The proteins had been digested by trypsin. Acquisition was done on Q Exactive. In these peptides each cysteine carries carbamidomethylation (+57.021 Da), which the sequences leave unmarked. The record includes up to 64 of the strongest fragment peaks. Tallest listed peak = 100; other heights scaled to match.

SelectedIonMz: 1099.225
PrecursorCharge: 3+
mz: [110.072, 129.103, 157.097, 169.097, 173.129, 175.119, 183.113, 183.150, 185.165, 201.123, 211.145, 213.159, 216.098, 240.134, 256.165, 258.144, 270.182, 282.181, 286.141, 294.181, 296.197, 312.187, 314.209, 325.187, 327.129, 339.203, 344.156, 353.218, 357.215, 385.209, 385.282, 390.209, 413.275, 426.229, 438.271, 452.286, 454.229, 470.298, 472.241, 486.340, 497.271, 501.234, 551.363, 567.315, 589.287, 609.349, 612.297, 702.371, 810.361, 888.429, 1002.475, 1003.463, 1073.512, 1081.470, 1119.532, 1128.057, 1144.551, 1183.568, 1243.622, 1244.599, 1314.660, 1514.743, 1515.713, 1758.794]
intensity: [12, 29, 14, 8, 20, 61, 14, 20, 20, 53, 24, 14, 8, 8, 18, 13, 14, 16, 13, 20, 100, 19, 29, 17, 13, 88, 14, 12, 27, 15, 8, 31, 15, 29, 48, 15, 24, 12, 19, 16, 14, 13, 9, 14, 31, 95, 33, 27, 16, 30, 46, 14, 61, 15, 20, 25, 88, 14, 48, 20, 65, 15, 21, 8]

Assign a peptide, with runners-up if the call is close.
{"LSIVGVESGAQPLTNADESIAVAANGEIYNHR": 0.99}

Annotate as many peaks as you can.
110.072 [immonium H]; 129.103 [internal VG-CO]; 157.097 [internal VG]; 173.129 [a2]; 175.119 [y1]; 183.113 [b2-H2O]; 183.150 [internal PL-CO]; 185.165 [internal IV-CO]; 201.123 [b2]; 211.145 [internal PL]; 213.159 [internal IV]; 216.098 [internal TN]; 256.165 [internal VGV]; 270.182 [internal IVG]; 286.141 [internal GVE]; 296.197 [b3-H2O]; 314.209 [b3]; 339.203 [internal QPL]; 344.156 [internal SGAQ]; 357.215 [internal SIVG]; 385.209 [internal VGVE]; 385.282 [a4]; 413.275 [b4]; 426.229 [y3]; 452.286 [b5-H2O]; 470.298 [b5]; 497.271 [internal PLTNA]; 551.363 [b6-H2O]; 589.287 [y4]; 612.297 [internal PLTNAD]; 702.371 [y5]; 888.429 [y7]; 1002.475 [y8]; 1073.512 [y9]; 1119.532 [y21-NH3^2]; 1128.057 [y21^2]; 1144.551 [y10]; 1183.568 [y22-NH3^2]; 1243.622 [y11]; 1314.660 [y12]

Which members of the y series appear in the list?
y1, y3, y4, y5, y7, y8, y9, y10, y11, y12 and y21.